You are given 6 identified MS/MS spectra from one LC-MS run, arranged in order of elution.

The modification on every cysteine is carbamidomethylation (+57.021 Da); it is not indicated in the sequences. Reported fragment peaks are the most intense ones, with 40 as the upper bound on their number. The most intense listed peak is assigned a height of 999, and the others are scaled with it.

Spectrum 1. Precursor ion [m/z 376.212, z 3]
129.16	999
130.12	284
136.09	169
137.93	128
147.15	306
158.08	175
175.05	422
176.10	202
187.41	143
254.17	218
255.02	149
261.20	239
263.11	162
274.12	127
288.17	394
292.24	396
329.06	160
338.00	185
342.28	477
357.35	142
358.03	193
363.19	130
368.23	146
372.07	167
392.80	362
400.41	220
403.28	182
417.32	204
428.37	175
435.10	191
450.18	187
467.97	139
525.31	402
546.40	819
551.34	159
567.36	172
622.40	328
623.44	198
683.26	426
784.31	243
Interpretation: TKLTHEELR [99%]
Chemical formula: C48H83N15O16 | Intensity explained: 35% | Cleavages seen: 6 of 8 | Precursor neutral mass: 1125.614 Da
Fragment matches:
y1-NH3+	158.08
y1+	175.05
y4++	274.12
y2+	288.17
y5++	342.28
y6++	392.80
y3+	417.32
y4+	546.40
y5+	683.26
y6+	784.31

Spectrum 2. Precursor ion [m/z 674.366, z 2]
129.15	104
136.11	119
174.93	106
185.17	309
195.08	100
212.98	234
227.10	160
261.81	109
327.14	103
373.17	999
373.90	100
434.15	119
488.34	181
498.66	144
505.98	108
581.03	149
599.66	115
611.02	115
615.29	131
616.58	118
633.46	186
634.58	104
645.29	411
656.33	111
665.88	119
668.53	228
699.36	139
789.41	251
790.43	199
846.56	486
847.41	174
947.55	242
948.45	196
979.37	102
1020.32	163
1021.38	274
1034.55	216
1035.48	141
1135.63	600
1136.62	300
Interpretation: LVTSTGGVGTVSNR [99%]
Chemical formula: C55H98N18O21 | Intensity explained: 56% | Cleavages seen: 8 of 13 | Precursor neutral mass: 1346.717 Da
Fragment matches:
y1+	174.93
a2+	185.17
b2-H2O+	195.08
b2+	212.98
a4+	373.17
y6-H2O+	615.29
b7+	616.58
y6+	633.46
y8+	789.41
y9+	846.56
y9+ 13C	847.41
y10+	947.55
y11+	1034.55
y11+ 13C	1035.48
y12+	1135.63
y12+ 13C	1136.62

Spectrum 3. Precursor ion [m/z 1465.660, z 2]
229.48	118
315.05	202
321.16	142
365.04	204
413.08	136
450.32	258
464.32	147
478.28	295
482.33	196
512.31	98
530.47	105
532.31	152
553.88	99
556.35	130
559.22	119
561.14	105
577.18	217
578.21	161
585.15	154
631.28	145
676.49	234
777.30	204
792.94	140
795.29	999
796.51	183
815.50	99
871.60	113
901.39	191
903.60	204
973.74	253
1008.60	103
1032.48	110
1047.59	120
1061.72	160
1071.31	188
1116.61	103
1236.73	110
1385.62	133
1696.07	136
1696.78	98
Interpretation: YSNIVVDDTVEPDENETSKPTDYDGK [90%]
Chemical formula: C124H188N30O52 | Intensity explained: 43% | Cleavages seen: 6 of 25 | Precursor neutral mass: 2929.305 Da
Fragment matches:
b3+	365.04
a4+	450.32
y4-H2O+	464.32
b4+	478.28
y4+	482.33
b5-H2O+	559.22
b5+	577.18
b6+	676.49
y7-H2O+	777.30
y7+	795.29
y19-H2O++	1061.72

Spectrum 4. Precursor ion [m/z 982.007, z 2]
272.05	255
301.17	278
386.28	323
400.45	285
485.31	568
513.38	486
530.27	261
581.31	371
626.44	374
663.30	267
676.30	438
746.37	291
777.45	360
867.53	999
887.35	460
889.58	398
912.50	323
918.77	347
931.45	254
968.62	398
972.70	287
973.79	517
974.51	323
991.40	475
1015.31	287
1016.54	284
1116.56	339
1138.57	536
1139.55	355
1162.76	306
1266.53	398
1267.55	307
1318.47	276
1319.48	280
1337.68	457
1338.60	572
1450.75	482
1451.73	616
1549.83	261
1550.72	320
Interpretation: KGDIVLAQFSLDNSWNR [99%]
Chemical formula: C87H135N25O27 | Intensity explained: 45% | Cleavages seen: 10 of 16 | Precursor neutral mass: 1961.999 Da
Fragment matches:
y2-NH3+	272.05
b3+	301.17
a4+	386.28
a5+	485.31
b5+	513.38
b10++	530.27
b6+	626.44
y5+	676.30
y15++	889.58
b9+	972.70
y8+	991.40
y9+	1138.57
y9+ 13C	1139.55
y10+	1266.53
y10+ 13C	1267.55
y11+	1337.68
y12+	1450.75
y13+	1549.83

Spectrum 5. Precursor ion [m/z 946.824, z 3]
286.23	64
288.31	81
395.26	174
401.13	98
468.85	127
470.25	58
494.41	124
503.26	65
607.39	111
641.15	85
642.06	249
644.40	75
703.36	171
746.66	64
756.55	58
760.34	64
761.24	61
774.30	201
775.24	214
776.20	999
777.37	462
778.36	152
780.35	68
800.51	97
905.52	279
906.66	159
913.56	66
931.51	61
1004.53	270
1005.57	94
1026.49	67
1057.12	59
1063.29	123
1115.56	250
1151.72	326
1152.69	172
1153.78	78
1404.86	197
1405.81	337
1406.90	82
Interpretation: TADLTGSDGIISESSPGVFVQGLLVYGR [90%]
Chemical formula: C125H200N32O43 | Intensity explained: 37% | Cleavages seen: 10 of 27 | Precursor neutral mass: 2837.450 Da
Fragment matches:
y3+	395.26
b4+	401.13
y4+	494.41
y5+	607.39
y6-NH3+ or y13++	703.36
y14++	746.66
y8+	905.52
y8+ 13C	906.66
b10-H2O+	913.56
b10+	931.51
y9+	1004.53
y9+ 13C	1005.57
b11-H2O+	1026.49
y10+	1151.72
y10+ 13C	1152.69
y13+	1404.86

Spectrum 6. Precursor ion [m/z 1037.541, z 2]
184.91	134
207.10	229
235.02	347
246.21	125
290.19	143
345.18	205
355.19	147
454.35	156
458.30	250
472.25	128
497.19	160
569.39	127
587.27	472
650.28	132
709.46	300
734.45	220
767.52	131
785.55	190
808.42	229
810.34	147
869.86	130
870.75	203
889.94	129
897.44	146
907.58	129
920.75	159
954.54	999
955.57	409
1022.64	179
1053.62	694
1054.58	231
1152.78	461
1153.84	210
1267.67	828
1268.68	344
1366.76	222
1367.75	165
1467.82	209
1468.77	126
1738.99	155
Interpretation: AYTPSSTVDVVGYFELVVK [99%]
Chemical formula: C97H148N20O30 | Intensity explained: 74% | Cleavages seen: 14 of 18 | Precursor neutral mass: 2073.067 Da
Fragment matches:
a2+	207.10
b2+	235.02
y2+	246.21
y3+	345.18
y4+	458.30
y5-H2O+	569.39
y5+	587.27
y6+	734.45
y16++	869.86
y7+	897.44
y17++	920.75
y8+	954.54
y8+ 13C	955.57
y9+	1053.62
y9+ 13C	1054.58
y10+	1152.78
y10+ 13C	1153.84
y11+	1267.67
y11+ 13C	1268.68
y12+	1366.76
y12+ 13C	1367.75
y13+	1467.82
y13+ 13C	1468.77
y16+	1738.99

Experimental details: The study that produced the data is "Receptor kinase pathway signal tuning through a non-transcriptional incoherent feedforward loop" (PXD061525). Organism: Arabidopsis thaliana. The study asks how CLE45 peptide signalling through the receptor kinase BAM3 regulates its downstream effector MAKR5 in Arabidopsis vascular development. MAKR5-GFP was immunoprecipitated from wild-type or bam3-2 backgrounds after mock or CLE45 treatment in three experiments (roots, seedlings, VISUAL-assay cotyledons). Interactors and MAKR5 phosphorylation were analysed by LC-MS/MS. Recorded for this sample: treatment: CLE45 peptide; material: roots; dose: 20 nM; time: 3 h treatment; extract: anti-GFP immunoprecipitate, gel lane 15-250 kDa. The peptides come from proteins digested with trypsin. MS/MS acquired on Orbitrap Fusion. The fragment scans are low resolution (about ±0.5 m/z).